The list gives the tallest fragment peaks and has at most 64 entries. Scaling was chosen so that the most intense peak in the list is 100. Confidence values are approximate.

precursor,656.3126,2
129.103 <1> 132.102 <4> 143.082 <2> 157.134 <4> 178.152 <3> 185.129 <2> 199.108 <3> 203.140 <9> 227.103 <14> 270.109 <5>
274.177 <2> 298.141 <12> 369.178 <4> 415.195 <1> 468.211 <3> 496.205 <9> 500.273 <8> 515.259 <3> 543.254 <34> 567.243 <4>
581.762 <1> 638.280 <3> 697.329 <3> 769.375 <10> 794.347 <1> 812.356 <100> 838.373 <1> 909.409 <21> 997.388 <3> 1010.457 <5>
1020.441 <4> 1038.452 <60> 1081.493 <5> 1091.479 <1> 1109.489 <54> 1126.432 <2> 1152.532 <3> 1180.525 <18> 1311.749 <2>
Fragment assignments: [(132.102, "y1"), (143.082, "internal AA"), (185.129, "y2-H2O"), (199.108, "internal PE-CO"), (203.140, "y2"), (227.103, "internal PE"), (270.109, "internal PGD"), (274.177, "y3"), (298.141, "internal PEA"), (369.178, "internal PEAA"), (415.195, "b3"), (496.205, "internal PGDPE"), (500.273, "y5"), (515.259, "a5"), (543.254, "b5"), (567.243, "internal PGDPEA"), (581.762, "b12-H2O++"), (697.329, "b7"), (769.375, "y8"), (794.347, "b8-H2O"), (812.356, "b8"), (909.409, "b9"), (1010.457, "a10"), (1020.441, "b10-H2O"), (1038.452, "b10"), (1081.493, "a11"), (1091.479, "b11-H2O"), (1109.489, "b11"), (1152.532, "a12"), (1180.525, "b12")]
First choice: REEGAPGDPEAAL [99%]
Modifications: none
Calculated monoisotopic mass: 1310.6103 Da
Error: +0.3 ppm
Share of listed intensity explained: 95%
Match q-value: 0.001
From protein: Mannosyl-oligosaccharide 1,2-alpha-mannosidase IA (MAN1A1, P33908)
Protein positions: 105-117
Organism: Homo sapiens
Order not fixed by the main ion series: R1-E3, G4-A5, P6-G7

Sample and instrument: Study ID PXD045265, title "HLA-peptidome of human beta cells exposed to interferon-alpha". Organism of origin: Homo sapiens. Sample details: strain: ECN90 beta-cell line; material: pancreatic beta cells; treatment: interferon-alpha; fraction: odd HPLC fractions pool. Prep note: protease digestion skipped. Instrument used: Q Exactive HF.